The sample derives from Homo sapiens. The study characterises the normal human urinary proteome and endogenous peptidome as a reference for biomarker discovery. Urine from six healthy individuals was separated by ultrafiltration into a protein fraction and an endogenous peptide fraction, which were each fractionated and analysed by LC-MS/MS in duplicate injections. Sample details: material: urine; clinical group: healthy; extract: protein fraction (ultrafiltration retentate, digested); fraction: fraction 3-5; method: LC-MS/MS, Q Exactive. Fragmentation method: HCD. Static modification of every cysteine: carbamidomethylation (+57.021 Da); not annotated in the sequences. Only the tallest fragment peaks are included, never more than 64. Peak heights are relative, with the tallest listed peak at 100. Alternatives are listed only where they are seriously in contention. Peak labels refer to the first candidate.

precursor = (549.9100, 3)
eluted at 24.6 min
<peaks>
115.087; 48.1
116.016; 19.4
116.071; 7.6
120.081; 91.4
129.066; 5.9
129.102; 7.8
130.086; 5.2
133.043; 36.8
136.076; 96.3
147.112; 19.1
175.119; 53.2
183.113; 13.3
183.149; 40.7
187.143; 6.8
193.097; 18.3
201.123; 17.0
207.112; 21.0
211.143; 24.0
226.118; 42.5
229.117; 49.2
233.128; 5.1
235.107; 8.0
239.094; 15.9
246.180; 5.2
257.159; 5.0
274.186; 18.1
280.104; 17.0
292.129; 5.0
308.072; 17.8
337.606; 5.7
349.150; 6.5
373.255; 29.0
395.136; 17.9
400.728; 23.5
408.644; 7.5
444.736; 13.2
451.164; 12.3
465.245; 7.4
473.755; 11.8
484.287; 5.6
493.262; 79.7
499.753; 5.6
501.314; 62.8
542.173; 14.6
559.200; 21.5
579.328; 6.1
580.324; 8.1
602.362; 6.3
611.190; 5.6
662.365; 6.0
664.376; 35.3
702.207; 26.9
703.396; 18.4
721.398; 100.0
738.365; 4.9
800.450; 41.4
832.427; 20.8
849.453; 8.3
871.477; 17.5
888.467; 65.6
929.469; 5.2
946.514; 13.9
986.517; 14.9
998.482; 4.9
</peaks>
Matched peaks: 120.081 imm. F; 133.043 imm. C(cam); 136.076 imm. Y; 175.119 y1; 207.112 a2; 226.118 internal PQ; 235.107 b2; 257.159 y2-NH3; 274.186 y2; 292.129 internal YQ; 308.072 internal CM[Oxidation]; 349.150 internal QGY; 373.255 y3; 395.136 b3; 465.245 y8-NH3^2; 473.755 y8^2; 484.287 y4-NH3; 501.314 y4; 542.173 b4; 664.376 y5; 702.207 b5; 721.398 y6; 832.427 y7-NH3; 849.453 y7; 946.514 y8
Proposed sequence: FSCM[Oxidation]CPQGYQVVR 99%
Mods: oxidation on M4
Molecular formula: C69H106N20O21S3
Theoretical neutral mass: 1646.7004 Da
Precursor mass error: +4.7 ppm
Bonds covered: 11 of 12
Protein's organism: Homo sapiens
Measured neutral mass: 1646.708 Da
Order taken from the database: F1-S2